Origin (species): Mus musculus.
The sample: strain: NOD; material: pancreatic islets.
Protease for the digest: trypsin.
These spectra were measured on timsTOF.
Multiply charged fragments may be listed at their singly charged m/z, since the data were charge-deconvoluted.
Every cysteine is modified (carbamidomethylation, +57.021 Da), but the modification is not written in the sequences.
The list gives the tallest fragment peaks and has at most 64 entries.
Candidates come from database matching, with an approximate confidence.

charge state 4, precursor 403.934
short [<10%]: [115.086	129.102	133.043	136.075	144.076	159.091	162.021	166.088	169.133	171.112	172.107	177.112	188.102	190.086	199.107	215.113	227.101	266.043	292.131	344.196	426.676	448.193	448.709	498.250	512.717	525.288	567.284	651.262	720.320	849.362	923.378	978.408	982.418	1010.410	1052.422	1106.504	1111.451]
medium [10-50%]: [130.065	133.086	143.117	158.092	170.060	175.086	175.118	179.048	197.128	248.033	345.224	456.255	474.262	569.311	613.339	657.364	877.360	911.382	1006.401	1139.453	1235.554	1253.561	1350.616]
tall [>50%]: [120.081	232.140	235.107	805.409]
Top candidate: no confident match
Measured neutral mass: 1611.707 Da